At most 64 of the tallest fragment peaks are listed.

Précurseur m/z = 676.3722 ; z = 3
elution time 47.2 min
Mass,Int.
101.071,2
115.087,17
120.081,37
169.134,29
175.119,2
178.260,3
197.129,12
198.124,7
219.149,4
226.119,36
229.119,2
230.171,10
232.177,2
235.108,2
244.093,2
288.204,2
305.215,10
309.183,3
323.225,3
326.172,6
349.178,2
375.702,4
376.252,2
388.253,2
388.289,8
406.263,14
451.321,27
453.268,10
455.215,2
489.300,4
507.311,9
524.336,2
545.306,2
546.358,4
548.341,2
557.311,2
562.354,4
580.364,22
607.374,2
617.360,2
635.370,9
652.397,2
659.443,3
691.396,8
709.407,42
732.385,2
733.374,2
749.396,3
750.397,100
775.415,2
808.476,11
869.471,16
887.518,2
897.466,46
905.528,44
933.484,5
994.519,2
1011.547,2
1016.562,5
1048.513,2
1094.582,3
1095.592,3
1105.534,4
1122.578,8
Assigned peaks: 451.321 = y1, 580.364 = y2, 709.407 = y3, 808.476 = y4, 905.528 = y5, 453.268 = y5²⁺, 406.263 = b1, 507.311 = b2, 635.370 = b3, 750.397 = b4, 897.466 = b5, 994.519 = b6, 1122.578 = b7, 562.354 = y2-H2O, 691.396 = y3-H2O, 887.518 = y5-H2O, 1016.562 = y6-NH3, 557.311 = y7-NH3²⁺, 489.300 = b2-H2O, 617.360 = b3-H2O, 732.385 = b4-H2O, 733.374 = b4-NH3, 607.374 = a3, 869.471 = a5, 1094.582 = a7, 169.134 = int. PV-CO, 197.129 = int. PV, 198.124 = int. PQ-CO, 226.119 = int. PQ, 229.119 = int. VE, 244.093 = int. QD, 326.172 = int. PVE, 455.215 = int. PVEE, 101.071 = Imm-Q, 120.081 = Imm-F, 305.215 = tag ion, 1095.592 = a7 iso1
Candidate peptides:
1) (+304.21)-TTQDFPQPVEEK(+304.21) [0.99]
Error: +3.9 ppm | Intensity explained: 85% | Backbone bonds with an ion: 11 of 11 | Source protein: Ubiquinol-cytochrome c reductase complex assembly factor 1 (Uqcc1, Q9CWU6) | Location: 74-85 | Stretches of unproven order: none

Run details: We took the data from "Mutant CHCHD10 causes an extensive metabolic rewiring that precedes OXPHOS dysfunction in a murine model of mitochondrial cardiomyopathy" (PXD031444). The sample was prepared from Mus musculus. Experimental condition: material: heart. The peptides come from proteins digested with trypsin. Fragment spectra were generated by HCD and measured on Orbitrap Fusion Lumos.